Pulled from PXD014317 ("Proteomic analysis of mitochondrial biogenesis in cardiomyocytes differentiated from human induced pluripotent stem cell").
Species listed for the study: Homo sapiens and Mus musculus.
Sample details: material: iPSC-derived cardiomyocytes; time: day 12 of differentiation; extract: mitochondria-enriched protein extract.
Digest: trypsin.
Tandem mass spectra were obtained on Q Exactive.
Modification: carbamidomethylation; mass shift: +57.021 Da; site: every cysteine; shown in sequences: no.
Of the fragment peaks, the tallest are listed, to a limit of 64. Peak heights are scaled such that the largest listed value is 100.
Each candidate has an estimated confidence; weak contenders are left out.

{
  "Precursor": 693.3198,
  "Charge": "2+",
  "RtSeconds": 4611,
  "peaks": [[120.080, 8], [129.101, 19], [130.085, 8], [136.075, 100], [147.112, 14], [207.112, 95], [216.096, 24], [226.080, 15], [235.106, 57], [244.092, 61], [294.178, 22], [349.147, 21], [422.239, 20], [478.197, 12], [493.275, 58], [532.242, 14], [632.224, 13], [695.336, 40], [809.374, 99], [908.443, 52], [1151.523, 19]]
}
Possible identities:
  YANEVNSDAGAFK [secure, 99%]
Mods: none
Monoisotopic mass: 1384.6259 Da
Error: -0.6 ppm
Share of listed intensity explained: 96%
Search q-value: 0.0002
Source protein: Signal recognition particle subunit SRP68 (SRP68, Q9UHB9)
Location: 492-504
Species: Homo sapiens
Observed mass: 1384.625 Da
Labelled peaks: [(120.080, "Imm-F"), (129.101, "y1-H2O"), (130.085, "y1-NH3"), (136.075, "Imm-Y"), (147.112, "y1"), (207.112, "a2"), (216.096, "internal-NE-CO"), (226.080, "internal-NE-H2O"), (235.106, "b2"), (244.092, "internal-NE"), (294.178, "y2"), (349.147, "b3"), (422.239, "y4"), (478.197, "b4"), (493.275, "y5"), (695.336, "y7"), (809.374, "y8"), (908.443, "y9"), (1151.523, "y11")]